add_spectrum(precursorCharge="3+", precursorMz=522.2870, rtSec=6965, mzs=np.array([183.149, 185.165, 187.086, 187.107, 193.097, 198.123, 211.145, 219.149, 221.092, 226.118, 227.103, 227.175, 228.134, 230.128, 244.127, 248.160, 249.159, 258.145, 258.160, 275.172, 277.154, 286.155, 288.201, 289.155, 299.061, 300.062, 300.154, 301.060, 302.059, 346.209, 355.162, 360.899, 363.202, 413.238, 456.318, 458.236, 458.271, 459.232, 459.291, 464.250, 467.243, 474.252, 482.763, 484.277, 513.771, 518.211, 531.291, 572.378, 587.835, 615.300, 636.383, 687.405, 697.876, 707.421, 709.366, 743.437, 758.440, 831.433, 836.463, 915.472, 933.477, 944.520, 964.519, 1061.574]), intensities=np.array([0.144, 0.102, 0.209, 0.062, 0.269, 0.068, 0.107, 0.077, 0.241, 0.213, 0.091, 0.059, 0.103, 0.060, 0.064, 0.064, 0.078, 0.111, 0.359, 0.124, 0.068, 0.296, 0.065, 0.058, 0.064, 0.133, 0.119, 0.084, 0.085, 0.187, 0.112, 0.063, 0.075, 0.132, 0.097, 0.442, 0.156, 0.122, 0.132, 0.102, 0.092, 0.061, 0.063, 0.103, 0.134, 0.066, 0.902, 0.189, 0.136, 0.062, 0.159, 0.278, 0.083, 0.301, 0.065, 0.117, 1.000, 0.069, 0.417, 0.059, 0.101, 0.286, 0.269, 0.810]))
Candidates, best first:
#1 GIGYLPQEASVFRK (0.99)
Mods: none | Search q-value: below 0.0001 | From protein: ABC transporter, ATP-binding protein (CT1901, Q8KB88) | Species: Chlorobaculum tepidum | Order not shown by the fragments: G1-I2, S10-K14
Interpreted peaks: 636.383 y5 | 707.421 y6 | 836.463 y7 | 964.519 y8 | 482.763 y8²⁺ | 1061.574 y9 | 531.291 y9²⁺ | 587.835 y10²⁺ | 697.876 y12²⁺ | 228.134 b3 | 474.252 y8-NH3²⁺ | 258.145 internal ASV | 355.162 internal PQE
Probable second peptide in the scan: VWADILAQK [z=2] - 275.172 y2 | 286.155 b2 | 346.209 y3 | 459.291 y4 | 572.378 y5 | 687.405 y6 | 758.440 y7 | 944.520 y8

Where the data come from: Sample from Chlorobaculum tepidum TLS. The proteins were cleaved with trypsin. How were the ions fragmented? By HCD.